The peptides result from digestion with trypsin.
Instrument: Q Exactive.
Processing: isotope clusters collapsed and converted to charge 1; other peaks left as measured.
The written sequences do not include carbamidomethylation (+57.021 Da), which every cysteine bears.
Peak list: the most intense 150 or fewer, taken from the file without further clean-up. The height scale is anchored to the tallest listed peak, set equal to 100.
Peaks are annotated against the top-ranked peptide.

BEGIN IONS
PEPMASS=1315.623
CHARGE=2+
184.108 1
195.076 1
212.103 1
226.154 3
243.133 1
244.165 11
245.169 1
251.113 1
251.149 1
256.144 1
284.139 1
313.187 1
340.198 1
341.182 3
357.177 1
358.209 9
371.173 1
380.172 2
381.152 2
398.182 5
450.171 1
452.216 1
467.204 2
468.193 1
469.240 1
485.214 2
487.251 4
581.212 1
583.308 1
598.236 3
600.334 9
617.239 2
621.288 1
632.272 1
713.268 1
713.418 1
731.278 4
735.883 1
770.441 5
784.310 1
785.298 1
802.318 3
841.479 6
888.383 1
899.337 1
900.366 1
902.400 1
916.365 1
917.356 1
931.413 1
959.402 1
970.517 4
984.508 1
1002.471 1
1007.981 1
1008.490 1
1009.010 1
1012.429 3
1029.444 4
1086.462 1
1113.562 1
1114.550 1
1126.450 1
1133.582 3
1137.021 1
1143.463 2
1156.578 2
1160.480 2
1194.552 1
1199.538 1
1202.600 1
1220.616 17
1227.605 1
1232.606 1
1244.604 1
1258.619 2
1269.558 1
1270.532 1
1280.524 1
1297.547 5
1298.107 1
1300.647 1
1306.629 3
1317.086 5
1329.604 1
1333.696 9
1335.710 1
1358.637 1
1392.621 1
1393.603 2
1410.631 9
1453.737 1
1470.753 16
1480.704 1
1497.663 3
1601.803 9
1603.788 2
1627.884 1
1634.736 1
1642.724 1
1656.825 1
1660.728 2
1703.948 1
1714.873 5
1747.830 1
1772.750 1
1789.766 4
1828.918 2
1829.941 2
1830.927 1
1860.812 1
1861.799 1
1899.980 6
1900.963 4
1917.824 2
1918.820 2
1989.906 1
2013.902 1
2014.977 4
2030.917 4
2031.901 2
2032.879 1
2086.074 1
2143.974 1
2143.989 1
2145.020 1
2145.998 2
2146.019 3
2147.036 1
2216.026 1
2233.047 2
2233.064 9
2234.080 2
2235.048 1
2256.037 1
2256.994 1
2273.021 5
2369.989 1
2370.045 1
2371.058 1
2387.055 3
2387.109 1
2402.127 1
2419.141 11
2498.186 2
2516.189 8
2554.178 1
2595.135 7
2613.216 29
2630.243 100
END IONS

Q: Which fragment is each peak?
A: 244.17 -> y2, 358.21 -> y3, 487.25 -> y4, 600.33 -> y5, 713.42 -> y6, 770.44 -> y7, 841.48 -> y8, 970.52 -> y9, 1133.58 -> y10, 1220.62 -> y11, 1333.70 -> y12, 1470.75 -> y13, 735.88 -> y13(2+), 1601.80 -> y14, 1714.87 -> y15, 1828.92 -> y16, 1899.98 -> y17, 2014.98 -> y18, 2146.02 -> y19, 2233.06 -> y20, 2419.14 -> y21, 2516.19 -> y22, 212.10 -> b2, 398.18 -> b3, 485.21 -> b4, 731.28 -> b6, 802.32 -> b7, 916.37 -> b8, 1029.44 -> b9, 1160.48 -> b10, 1297.55 -> b11, 1410.63 -> b12, 1497.66 -> b13, 1660.73 -> b14, 1789.77 -> b15, 1860.81 -> b16, 1917.82 -> b17, 959.40 -> b17(2+), 2030.92 -> b18, 2143.97 -> b19, 2273.02 -> b20, 1137.02 -> b20(2+), 2387.06 -> b21, 226.15 -> y2-H2O, 340.20 -> y3-H2O, 341.18 -> y3-NH3, 469.24 -> y4-H2O, 583.31 -> y5-NH3, 1202.60 -> y11-H2O, 1453.74 -> y13-NH3, 2216.03 -> y20-NH3, 2402.13 -> y21-NH3, 2498.19 -> y22-H2O, 195.08 -> b2-NH3, 380.17 -> b3-H2O, 381.15 -> b3-NH3, 467.20 -> b4-H2O, 468.19 -> b4-NH3, 598.24 -> b5-H2O, 713.27 -> b6-H2O, 784.31 -> b7-H2O, 785.30 -> b7-NH3, 899.34 -> b8-NH3, 1012.43 -> b9-NH3, 1143.46 -> b10-NH3, 1280.52 -> b11-NH3, 1392.62 -> b12-H2O, 1393.60 -> b12-NH3, 1642.72 -> b14-H2O, 1772.75 -> b15-NH3, 2013.90 -> b18-NH3, 2256.04 -> b20-NH3, 2370.05 -> b21-NH3, 184.11 -> a2, 1306.63 -> prec-H2O(2+), 2630.24 -> prec, 243.13 -> internal LE, 251.15 -> internal HI, 256.14 -> internal PW-CO, 284.14 -> internal PW, 357.18 -> internal LEN, 371.17 -> internal PWS, 617.24 -> internal PWSMD, 245.17 -> y2+i, 1918.82 -> b17+i, 2147.04 -> y19+i, 2234.08 -> y20+i, 2371.06 -> b21-NH3+i

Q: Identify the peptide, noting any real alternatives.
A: NPWSMDANLMHISYEAGILENPK (99%)